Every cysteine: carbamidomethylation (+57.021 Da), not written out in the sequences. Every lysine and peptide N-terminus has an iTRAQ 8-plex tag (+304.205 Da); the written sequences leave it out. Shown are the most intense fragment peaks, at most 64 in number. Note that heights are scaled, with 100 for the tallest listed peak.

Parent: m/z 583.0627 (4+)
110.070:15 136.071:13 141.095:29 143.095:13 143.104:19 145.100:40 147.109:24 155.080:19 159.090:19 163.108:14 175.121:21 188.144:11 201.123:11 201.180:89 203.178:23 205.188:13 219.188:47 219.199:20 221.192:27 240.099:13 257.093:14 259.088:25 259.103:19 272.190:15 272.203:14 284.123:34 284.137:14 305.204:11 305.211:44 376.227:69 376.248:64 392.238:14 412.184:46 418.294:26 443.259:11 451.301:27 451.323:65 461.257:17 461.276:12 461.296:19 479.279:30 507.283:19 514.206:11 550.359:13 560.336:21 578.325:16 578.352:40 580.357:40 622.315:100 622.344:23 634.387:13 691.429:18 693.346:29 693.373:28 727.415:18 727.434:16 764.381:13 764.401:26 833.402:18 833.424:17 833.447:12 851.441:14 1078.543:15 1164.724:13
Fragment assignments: internal-PGE = 284.12 | cleaved tag = 305.21 | b(1) = 376.25 | y(1) = 451.32 | b(2) = 507.28 | y(2) = 580.36 | b(3) = 622.32 | b(4) = 693.35 | y(3) = 727.43 | b(5) = 764.40 | b(6)-H2O = 833.42 | b(8) = 1078.54
Hits:
#1 AMDAASINPGEQIFEK | 0.99
Precursor mass error: -1.2 ppm
Intensity explained: 29%
Backbone bonds with an ion: 9 of 15
Protein match: Phosphotransferase (Ahy_B06g079825, A0A444YG84)
Residues: 300-315

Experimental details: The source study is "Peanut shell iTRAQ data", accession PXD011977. This one is from Arachis hypogaea. The digestion used trypsin. MS instrument: TripleTOF 5600.